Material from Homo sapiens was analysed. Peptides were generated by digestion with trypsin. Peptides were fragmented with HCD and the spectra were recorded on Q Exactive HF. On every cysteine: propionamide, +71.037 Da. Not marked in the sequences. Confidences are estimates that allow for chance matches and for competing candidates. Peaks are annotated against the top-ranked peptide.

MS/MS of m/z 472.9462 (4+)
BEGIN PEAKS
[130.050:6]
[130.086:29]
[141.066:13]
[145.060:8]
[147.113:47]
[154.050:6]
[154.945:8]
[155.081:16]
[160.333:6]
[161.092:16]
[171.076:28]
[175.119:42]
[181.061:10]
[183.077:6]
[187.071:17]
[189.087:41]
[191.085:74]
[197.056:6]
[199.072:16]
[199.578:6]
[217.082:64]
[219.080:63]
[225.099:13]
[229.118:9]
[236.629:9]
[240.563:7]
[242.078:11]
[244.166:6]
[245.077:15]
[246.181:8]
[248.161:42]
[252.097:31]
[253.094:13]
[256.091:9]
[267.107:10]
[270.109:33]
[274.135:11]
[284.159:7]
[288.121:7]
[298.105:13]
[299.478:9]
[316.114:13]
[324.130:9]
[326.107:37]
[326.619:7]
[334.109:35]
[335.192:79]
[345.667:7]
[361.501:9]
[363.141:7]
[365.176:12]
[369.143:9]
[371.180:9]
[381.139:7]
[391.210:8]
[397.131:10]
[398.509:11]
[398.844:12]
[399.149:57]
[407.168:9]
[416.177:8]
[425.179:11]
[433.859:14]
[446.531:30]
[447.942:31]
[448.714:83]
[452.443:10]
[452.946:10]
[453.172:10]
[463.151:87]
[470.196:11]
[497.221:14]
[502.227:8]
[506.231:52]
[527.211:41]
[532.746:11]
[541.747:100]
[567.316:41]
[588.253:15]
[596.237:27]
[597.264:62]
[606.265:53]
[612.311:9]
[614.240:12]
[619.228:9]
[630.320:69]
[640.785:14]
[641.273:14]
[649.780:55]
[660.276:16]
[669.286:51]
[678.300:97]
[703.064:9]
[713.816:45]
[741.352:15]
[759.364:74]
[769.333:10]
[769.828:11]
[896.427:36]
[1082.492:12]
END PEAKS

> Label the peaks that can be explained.
147.113 y_1 | 248.161 y_2 | 335.192 y_3 | 236.629 y_4²⁺ | 630.320 y_6 | 759.364 y_7 | 896.427 y_8 | 448.714 y_8²⁺ | 299.478 y_8³⁺ | 506.231 y_9²⁺ | 1082.492 y_10 | 541.747 y_10²⁺ | 361.501 y_10³⁺ | 606.265 y_11²⁺ | 649.780 y_12²⁺ | 678.300 y_13²⁺ | 713.816 y_14²⁺ | 219.080 b_2 | 334.109 b_3 | 463.151 b_4 | 130.086 y_1-NH3 | 612.311 y_6-H2O | 741.352 y_7-H2O | 371.180 y_7-H2O²⁺ | 497.221 y_9-H2O²⁺ | 532.746 y_10-H2O²⁺ | 597.264 y_11-H2O²⁺ | 640.785 y_12-H2O²⁺ | 641.273 y_12-NH3²⁺ | 669.286 y_13-H2O²⁺ | 769.333 y_15-H2O²⁺ | 769.828 y_15-NH3²⁺ | 155.081 b_2-CH4SO | 270.109 b_3-CH4SO | 399.149 b_4-CH4SO | 527.211 b_6-CH4SO | 614.240 b_7-CH4SO | 191.085 a_2 | 145.060 int GS | 161.092 int ST-CO | 171.076 int ST-H2O | 187.071 int AD | 189.087 int ST | 199.072 int SE-H2O | 217.082 int SE | 225.099 int HS | 245.077 int DE | 253.094 int DH | 288.121 int SEA | 298.105 int ADE-H2O | 316.114 int ADE | 324.130 int ADH | 425.179 int HEGT | 453.172 int EADH

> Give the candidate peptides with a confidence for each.
M(ox)ADEAGSEADHEGTHSTK - very high, 99%

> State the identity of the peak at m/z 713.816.
m/z 713.816 is assigned as y_14²⁺, that is, the last 14 residues (AGSEADHEGTHSTK), charge 2+.

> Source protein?
Fibrinogen alpha chain (FGA, P02671), residues 603 to 620.

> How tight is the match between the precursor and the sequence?
We calculate m/z 472.9458, so the error is +0.8 ppm.

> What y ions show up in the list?
y1, y2, y3, y4, y6, y7, y8, y9, y10, y11, y12, y13 and y14.